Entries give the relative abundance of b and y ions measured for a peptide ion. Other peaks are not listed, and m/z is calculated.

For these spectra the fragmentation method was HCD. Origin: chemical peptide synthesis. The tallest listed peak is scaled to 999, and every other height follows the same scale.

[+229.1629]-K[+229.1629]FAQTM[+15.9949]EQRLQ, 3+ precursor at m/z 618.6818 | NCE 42
403.270,999 (b3^2)
544.320,749 (y4)
467.300,699 (b4^2)
367.752,549 (b2^2)
517.824,549 (b5^2)
294.218,430 (b1^2)
147.076,340 (y1)
673.363,180 (y5)
260.160,170 (y2)
416.262,140 (y3)
587.428,140 (b1)
591.341,120 (b6^2)
805.534,80 (b3)
734.497,50 (b2)
933.592,50 (b4)
655.863,40 (b7^2)
921.446,30 (y7)

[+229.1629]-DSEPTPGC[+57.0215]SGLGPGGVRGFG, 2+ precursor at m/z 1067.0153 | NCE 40
345.197,999 (b1)
561.272,909 (b3)
432.229,669 (b2)
759.372,280 (b5)
1374.658,270 (y15)
658.325,230 (b4)
1572.759,230 (y17)
746.394,180 (y8)
803.416,180 (y9)
973.521,120 (y11)
436.230,100 (y4)
1060.553,90 (y12)
1277.606,70 (y14)
1788.833,70 (y19)
916.500,60 (y10)
592.320,50 (y6)
1217.531,50 (b10)
535.299,40 (y5)
649.342,40 (y7)
913.446,40 (b7)
1220.584,40 (y13)
223.108,20 (y2)
487.264,20 (y11^2)
687.833,20 (y15^2)
1073.477,20 (b8)
1160.509,20 (b9)
1330.615,20 (b11)
1387.636,20 (b12)
1475.706,20 (y16)
280.129,10 (y3)
927.454,10 (b17^2)
1701.801,10 (y18)

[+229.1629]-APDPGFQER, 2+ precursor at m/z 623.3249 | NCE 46
733.363,999 (y6)
513.287,519 (b3)
301.207,450 (b1)
175.119,440 (y1)
667.361,150 (b5)
304.162,60 (y2)
636.310,50 (y5)
398.260,40 (b2)
432.220,30 (y3)
579.289,30 (y4)
814.430,20 (b6)
610.340,10 (b4)

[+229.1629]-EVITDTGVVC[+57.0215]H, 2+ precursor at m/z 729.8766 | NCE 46
156.077,999 (y1)
458.281,949 (b2)
359.213,829 (b1)
787.440,669 (b5)
571.365,659 (b3)
945.509,460 (b7)
316.107,210 (y2)
672.413,210 (b4)
888.488,210 (b6)
1044.578,50 (b8)
415.176,30 (y3)

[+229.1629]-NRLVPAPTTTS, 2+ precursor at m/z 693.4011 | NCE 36
880.557,999 (b6)
590.356,939 (b9^2)
440.782,879 (b6^2)
539.832,859 (b8^2)
712.467,709 (b4)
506.246,699 (y5)
640.880,639 (b10^2)
489.308,529 (b7^2)
207.098,450 (y2)
405.263,360 (b5^2)
674.336,290 (y7)
613.398,210 (b3)
500.314,190 (b2)
1078.657,180 (b8)
1179.705,140 (b9)
308.145,100 (y3)
106.050,80 (y1)

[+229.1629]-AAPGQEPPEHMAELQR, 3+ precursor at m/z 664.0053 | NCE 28
604.298,999 (y10^2)
783.420,460 (b6)
654.377,110 (b5)
372.244,80 (b2)
622.317,80 (b10^2)
747.382,70 (y6)
1110.536,70 (y9)
442.724,60 (y7^2)
616.341,60 (y5)
555.772,50 (y9^2)
787.877,50 (b13^2)
1207.589,50 (y10)
526.319,40 (b4)
884.441,40 (y7)
175.119,30 (y1)
416.262,30 (y3)
687.837,30 (b11^2)
301.207,20 (b1)
809.886,20 (y14^2)
844.419,20 (b14^2)
1106.568,20 (b9)
545.304,10 (y4)
668.819,10 (y11^2)
845.404,10 (y15^2)
908.448,10 (b15^2)
1013.483,10 (y8)

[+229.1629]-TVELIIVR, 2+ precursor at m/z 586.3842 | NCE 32
785.497,999 (b5)
898.581,839 (b6)
175.119,789 (y1)
672.413,689 (b4)
559.329,420 (b3)
997.649,360 (b7)
841.551,310 (y7)
613.440,220 (y5)
331.218,190 (b1)
742.482,150 (y6)
430.286,80 (b2)
274.187,70 (y2)
500.355,60 (y4)
387.271,50 (y3)

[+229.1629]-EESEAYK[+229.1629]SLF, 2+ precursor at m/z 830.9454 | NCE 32
748.406,999 (b9^2)
691.864,797 (b8^2)
648.348,683 (b7^2)
704.330,379 (b4)
775.367,367 (b5)
488.255,316 (b2)
938.430,303 (b6)
957.561,291 (y6)
1173.635,278 (y8)
359.213,266 (b1)
723.460,240 (y4)
886.524,240 (y5)
1302.678,228 (y9)
575.287,114 (b3)
1086.603,101 (y7)
1295.688,25 (b7)

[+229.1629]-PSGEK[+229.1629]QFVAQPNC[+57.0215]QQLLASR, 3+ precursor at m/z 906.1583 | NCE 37
616.856,999 (b7^2)
666.390,874 (b8^2)
1186.600,874 (y10)
765.938,839 (b10^2)
701.908,803 (b9^2)
543.321,518 (b6^2)
175.119,232 (y1)
333.188,214 (y3)
1385.695,214 (y12)
446.272,196 (y4)
600.319,178 (b4)
559.356,161 (y5)
687.415,143 (y6)
1089.547,125 (y9)
1314.658,125 (y11)
975.504,107 (y8)
262.151,89 (y2)
479.292,89 (b5^2)
815.473,89 (y7)
414.255,71 (b2)
871.486,71 (b12^2)
1232.704,71 (b7)
1271.678,71 (b19^2)
1402.809,71 (b9)
593.803,54 (y10^2)
1079.559,54 (b15^2)
1085.635,54 (b6)
1331.772,54 (b8)
1484.764,54 (y13)
471.276,36 (b3)
1530.868,36 (b10)

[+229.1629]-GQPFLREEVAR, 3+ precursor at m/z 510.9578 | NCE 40
415.250,999 (b2)
175.119,509 (y1)
593.825,460 (b8^2)
603.310,230 (y5)
659.371,210 (b4)
345.224,160 (y3)
474.267,140 (y4)
643.359,130 (b9^2)
287.192,120 (b1)
558.812,110 (y9^2)
678.877,90 (b10^2)
246.156,70 (y2)
464.782,60 (b6^2)
529.303,60 (b7^2)
1057.599,40 (b7)
380.209,30 (y6^2)
436.751,30 (y7^2)
512.303,30 (b3)
510.285,20 (y8^2)
622.841,20 (y10^2)
872.495,20 (y7)
1116.616,10 (y9)
1186.642,10 (b8)

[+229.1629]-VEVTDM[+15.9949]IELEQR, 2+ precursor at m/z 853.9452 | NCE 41
458.281,999 (b2)
773.424,949 (b5)
303.178,889 (y2)
175.119,589 (y1)
329.239,579 (b1)
545.304,400 (y4)
557.350,390 (b3)
658.397,180 (b4)
787.431,150 (y6)
920.460,110 (b6)
674.347,90 (y5)
432.220,80 (y3)
1162.586,20 (b8)
1033.544,10 (b7)

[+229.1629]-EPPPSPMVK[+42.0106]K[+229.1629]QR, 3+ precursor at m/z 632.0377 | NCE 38
359.213,999 (b1)
719.924,879 (y10^2)
768.450,729 (y11^2)
671.397,410 (y9^2)
456.266,270 (b2)
175.119,220 (y1)
579.355,150 (y7^2)
737.403,150 (b5)
1341.787,130 (y9)
1157.703,100 (y7)
622.871,90 (y8^2)
830.541,50 (y4)
796.468,40 (b10^2)
929.609,40 (y5)
1060.650,40 (y6)
303.178,30 (y2)
465.308,30 (y5^2)
860.497,30 (b11^2)
1244.735,30 (y8)
1438.840,30 (y10)